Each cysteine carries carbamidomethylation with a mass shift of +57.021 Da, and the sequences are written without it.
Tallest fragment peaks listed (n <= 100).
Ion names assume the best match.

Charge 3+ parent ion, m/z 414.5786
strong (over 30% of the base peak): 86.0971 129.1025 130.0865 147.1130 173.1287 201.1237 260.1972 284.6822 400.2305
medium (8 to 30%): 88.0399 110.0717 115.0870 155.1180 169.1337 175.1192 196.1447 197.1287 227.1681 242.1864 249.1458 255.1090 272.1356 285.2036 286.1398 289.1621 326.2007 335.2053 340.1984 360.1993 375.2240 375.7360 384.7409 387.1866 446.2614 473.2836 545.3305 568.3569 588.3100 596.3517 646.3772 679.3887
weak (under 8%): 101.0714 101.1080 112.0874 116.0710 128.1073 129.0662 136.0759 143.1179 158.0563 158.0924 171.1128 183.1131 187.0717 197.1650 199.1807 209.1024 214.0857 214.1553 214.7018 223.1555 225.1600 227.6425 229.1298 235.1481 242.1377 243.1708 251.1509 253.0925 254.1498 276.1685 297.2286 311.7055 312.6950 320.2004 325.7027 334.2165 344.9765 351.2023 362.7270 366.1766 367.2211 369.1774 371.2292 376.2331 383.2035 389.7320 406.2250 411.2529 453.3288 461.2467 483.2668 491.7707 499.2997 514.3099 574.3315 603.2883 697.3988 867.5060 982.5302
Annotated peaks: imm L/I at 86.0971 | a1 at 88.0399 | imm K at 101.1080 | imm R-NH3 at 112.0874 | y1-H2O at 129.1025 | y1-NH3 at 130.0865 | y1 at 147.1130 | y2-H2O at 242.1864 | y2-NH3 at 243.1708 | b4 2+ at 249.1458 | b2-NH3 at 255.1090 | y2 at 260.1972 | b2 at 272.1356 | internal-VAD at 286.1398 | b6-H2O 2+ at 340.1984 | internal-VTVA at 371.2292 | y3 at 375.2240 | b3-NH3 at 383.2035 | internal-TVAD at 387.1866 | b7-H2O 2+ at 389.7320 | b3 at 400.2305 | y4 at 446.2614 | b9 2+ at 491.7707 | y5 at 545.3305 | a5 at 568.3569 | b5 at 596.3517 | y6 at 646.3772 | b6-H2O at 679.3887 | b6 at 697.3988 | b8 at 867.5060 | b9 at 982.5302
Call: DRKPVTVADLK
Assignment confidence: almost certain, 99%
Modified residues: none; Chemical formula: C54H96N16O17; Calculated monoisotopic mass: 1240.7139 Da; Mass error: +0.0 ppm; Matched intensity: 52%; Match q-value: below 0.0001; Protein match: Formate--tetrahydrofolate ligase (fhs, Q99TD2); Protein positions: 229-239; Species: Staphylococcus aureus; Measured neutral mass: 1240.714 Da

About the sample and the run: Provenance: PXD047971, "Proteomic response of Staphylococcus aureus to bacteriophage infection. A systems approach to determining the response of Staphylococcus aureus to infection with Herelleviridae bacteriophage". Sample organism: Staphylococcus aureus. Sample conditions: strain: SA191REV (sequence type 239); material: cells; medium: LB. Proteolysis was carried out with trypsin. Instrument for these spectra: Q Exactive HF.